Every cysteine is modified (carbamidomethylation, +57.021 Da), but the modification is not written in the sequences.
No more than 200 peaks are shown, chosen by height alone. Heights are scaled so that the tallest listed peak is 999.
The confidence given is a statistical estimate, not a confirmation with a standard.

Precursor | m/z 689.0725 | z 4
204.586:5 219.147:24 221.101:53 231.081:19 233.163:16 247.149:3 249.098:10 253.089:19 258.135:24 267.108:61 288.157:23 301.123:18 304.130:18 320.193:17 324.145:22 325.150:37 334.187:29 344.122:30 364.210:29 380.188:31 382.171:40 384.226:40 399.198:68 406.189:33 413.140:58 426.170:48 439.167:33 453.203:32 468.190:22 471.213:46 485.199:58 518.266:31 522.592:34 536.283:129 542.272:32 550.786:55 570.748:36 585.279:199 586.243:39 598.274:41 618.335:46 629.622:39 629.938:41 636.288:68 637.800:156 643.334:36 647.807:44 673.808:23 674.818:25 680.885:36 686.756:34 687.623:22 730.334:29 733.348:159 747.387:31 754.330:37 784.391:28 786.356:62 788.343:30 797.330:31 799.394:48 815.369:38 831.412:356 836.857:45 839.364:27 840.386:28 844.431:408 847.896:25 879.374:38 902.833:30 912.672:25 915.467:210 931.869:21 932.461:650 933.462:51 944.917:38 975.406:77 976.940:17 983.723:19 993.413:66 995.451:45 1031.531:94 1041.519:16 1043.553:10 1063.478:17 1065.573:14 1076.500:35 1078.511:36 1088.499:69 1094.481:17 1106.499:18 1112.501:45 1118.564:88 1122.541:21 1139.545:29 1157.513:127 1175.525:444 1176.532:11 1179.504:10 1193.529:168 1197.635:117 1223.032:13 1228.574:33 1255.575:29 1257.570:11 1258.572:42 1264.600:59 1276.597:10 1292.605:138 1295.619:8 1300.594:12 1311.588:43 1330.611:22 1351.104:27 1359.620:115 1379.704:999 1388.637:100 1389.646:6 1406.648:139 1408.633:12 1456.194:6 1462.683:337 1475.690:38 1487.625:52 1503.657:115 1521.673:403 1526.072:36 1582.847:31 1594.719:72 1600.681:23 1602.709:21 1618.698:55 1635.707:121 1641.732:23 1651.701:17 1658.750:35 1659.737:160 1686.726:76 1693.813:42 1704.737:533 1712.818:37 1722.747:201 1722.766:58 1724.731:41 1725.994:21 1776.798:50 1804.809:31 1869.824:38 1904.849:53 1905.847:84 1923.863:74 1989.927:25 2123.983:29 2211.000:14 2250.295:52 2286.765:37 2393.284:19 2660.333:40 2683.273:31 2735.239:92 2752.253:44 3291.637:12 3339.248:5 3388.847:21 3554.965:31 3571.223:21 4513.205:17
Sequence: EHIM[+15.9949]QHSNLSVNDNSVTVFWHDK [0.99]
Modified residues: oxidation on M4 | Elemental formula: C119H177N35O39S | Error: -2.0 ppm | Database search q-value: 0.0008 | Protein's organism: Mus musculus | Residues whose order the peaks leave open: E1-H2, M4-S7, V18-F19, H21-K23
Fragment assignments:
249.098	b2-H2O
267.108	b2
288.157	int. SVT
324.145	int. WH
344.122	int. NDN
380.188	b3
382.171	y3-NH3
399.198	y3
471.213	int. FWH
550.786	y9-H2O++
585.279	y4
586.243	int. FWHD
637.800	b11-H2O++
831.412	y6
879.374	b7
932.461	y7
933.462	y7 isotope
975.406	b8-H2O
993.413	b8
1031.531	y8
1076.500	b19-NH3++
1078.511	a9
1088.499	b9-H2O
1106.499	b9
1118.564	y9
1175.525	b10-H2O
1176.532	b10-H2O isotope
1193.529	b10
1264.600	a11
1292.605	b11
1330.611	y11-NH3
1388.637	b12-H2O
1389.646	b12-H2O isotope
1406.648	b12
1503.657	b13-H2O
1521.673	b13
1618.698	b14-NH3
1635.707	b14
1658.750	b15-CH4SO
1704.737	b15-H2O
1722.747	b15
1804.809	b16-NH3
1904.849	b17-H2O
1905.847	b17-NH3

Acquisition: The specimen is from Mus musculus. The sample: treatment: proximity-dependent biotinylation of Lima1 interactors; extract: anti-biotin antibody enrichment of biotinylated peptides. The enzyme used for digestion was trypsin. Which instrument? timsTOF Pro. Fragment m/z values are singly charged equivalents where a charge could be assigned, and as recorded otherwise.